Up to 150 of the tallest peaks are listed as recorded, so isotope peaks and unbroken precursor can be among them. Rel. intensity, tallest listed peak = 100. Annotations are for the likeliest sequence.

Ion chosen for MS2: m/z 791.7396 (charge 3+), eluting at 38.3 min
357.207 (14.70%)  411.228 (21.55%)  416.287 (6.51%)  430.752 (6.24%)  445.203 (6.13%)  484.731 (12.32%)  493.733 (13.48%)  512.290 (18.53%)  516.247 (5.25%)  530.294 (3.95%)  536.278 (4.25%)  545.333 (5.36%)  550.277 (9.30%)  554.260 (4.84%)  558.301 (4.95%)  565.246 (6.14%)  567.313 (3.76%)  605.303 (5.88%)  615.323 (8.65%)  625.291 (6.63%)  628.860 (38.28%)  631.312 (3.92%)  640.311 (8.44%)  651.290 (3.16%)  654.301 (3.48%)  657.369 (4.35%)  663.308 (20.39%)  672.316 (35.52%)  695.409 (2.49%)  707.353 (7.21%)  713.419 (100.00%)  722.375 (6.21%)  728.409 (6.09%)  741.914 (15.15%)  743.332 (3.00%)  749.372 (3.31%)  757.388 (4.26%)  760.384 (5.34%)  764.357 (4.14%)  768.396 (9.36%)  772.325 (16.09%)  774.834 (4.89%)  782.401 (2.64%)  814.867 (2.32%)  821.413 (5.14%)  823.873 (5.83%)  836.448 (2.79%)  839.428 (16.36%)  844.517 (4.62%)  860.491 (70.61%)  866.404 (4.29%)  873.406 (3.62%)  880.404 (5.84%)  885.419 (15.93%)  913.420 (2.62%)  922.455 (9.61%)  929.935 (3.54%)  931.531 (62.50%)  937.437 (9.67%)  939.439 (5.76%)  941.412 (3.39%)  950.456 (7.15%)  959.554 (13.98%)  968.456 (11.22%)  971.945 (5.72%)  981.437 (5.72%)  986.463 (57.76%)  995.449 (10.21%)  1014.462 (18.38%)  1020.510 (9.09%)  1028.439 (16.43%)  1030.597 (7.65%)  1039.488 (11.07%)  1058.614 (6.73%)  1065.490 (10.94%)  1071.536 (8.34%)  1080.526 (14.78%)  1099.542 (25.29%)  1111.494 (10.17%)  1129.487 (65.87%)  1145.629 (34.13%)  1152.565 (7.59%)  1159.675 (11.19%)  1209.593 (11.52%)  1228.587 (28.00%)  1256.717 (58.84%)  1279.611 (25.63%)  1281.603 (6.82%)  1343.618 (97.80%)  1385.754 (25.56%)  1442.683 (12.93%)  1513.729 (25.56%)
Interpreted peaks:
  416.287 y4
  545.333 y5
  713.419 y7
  357.207 y7++
  860.491 y8
  430.752 y8++
  931.531 y9
  1030.597 y10
  1145.629 y11
  768.396 b7
  839.428 b8
  986.463 b9
  493.733 b9++
  1099.542 b10
  550.277 b10++
  1228.587 b11
  1343.618 b12
  672.316 b12++
  1442.683 b13
  1513.729 b14
  695.409 y7-H2O
  1020.510 y19-H2O++
  1071.536 y20-NH3++
  821.413 b8-H2O
  968.456 b9-H2O
  484.731 b9-H2O++
  1279.611 b12-CH4SO
  663.308 b12-H2O++
  411.228 PAEI internal
  567.313 PAEIVG internal
Likeliest peptide: TLTSVHEAM(ox)LEDVAFPAEIVGK
Confidence: 0.99
Runners-up: none close
Theoretical neutral mass: 2372.1934 Da
Precursor mass error: +1.5 ppm
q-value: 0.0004
Precursor neutral mass: 2372.197 Da

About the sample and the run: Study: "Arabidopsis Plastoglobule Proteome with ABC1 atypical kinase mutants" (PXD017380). Origin (species): Arabidopsis thaliana. Sample details: strain: Col-0; time: 2.5 weeks growth; medium: soil, 16 hour photoperiod. Proteins were proteolysed with trypsin. The mass spectrometer used for acquisition was Q Exactive.